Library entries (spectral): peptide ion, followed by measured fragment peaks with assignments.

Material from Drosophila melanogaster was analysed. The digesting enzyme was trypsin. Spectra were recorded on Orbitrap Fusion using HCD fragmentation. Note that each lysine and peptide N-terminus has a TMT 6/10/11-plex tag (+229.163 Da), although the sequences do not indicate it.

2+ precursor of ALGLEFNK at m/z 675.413
136.076 3
173.128 3
173.150 2
175.119 4
176.160 5
186.153 4
188.160 6
230.170 100 cleaved tag
248.181 6
273.212 22 a1+
301.207 46 b1+
313.243 3
330.270 3
343.254 4
376.275 36 y1+
386.296 10 a2+
414.291 27 b2+
447.313 15
471.312 25 b3+
473.292 3 y2-NH3+
490.318 16 y2+
492.265 8
529.318 10
556.402 9 a4+
561.356 3
576.355 8
584.397 18 b4+
598.339 10
605.350 3
609.307 3
632.393 4
637.387 25 y3+
647.393 8
666.408 4 precursor-H2O++
666.901 5 precursor-NH3++
685.444 6 a5+
713.439 30 b5+
716.366 16
718.432 3
748.420 3 y4-H2O+
766.430 18 y4+
776.436 5
819.411 3
820.415 3
832.513 3 a6+
847.407 6
860.508 10 b6+
879.514 7 y5+
936.535 26 y6+
974.550 9 b7+
975.466 3
975.541 7
976.469 4
992.561 8
1049.619 20 y7+
1115.524 2
1116.527 4
1120.656 11
1174.672 4
1175.670 5
1177.677 4
1191.693 16
1192.692 43
1194.699 27
Probability: 99%

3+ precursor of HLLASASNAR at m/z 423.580
141.066 1 internal AS-H2O
157.134 1
158.093 6 y1-NH3+
159.077 5 internal AS
170.121 7
173.150 3
175.119 10 y1+
175.156 2
176.160 3
184.118 6 b1++
186.087 2 internal NA
199.181 1
202.082 4 internal SN
212.103 2
226.663 2
228.098 2 internal SAS-H2O
229.130 5 y2-NH3+
230.170 27 cleaved tag
240.660 4 b2++
246.109 1 internal SAS
246.156 3 y2+
255.109 1 internal ASN-H2O
273.119 4 internal ASN
283.205 6
297.202 2 b3++
299.135 1
326.146 3
339.234 19 a1+
342.141 1
343.172 5 y3-NH3+
344.156 1 internal ASNA
360.199 4 y3+
366.227 2
366.246 2
367.229 100 b1+
395.168 2
396.152 2
413.178 4
414.162 1
430.205 3 y4-NH3+
431.189 2
436.324 2
447.231 17 y4+
452.319 8 a2+
480.313 53 b2+
484.215 1
500.258 1 y5-H2O+
501.242 1 y5-NH3+
518.269 13 y5+
565.403 1 a3+
587.291 2 y6-H2O+
588.274 1 y6-NH3+
593.398 6 b3+
605.301 24 y6+
658.328 4 y7-H2O+
664.436 2 b4+
676.339 26 y7+
789.423 3 y8+
Probability: 99%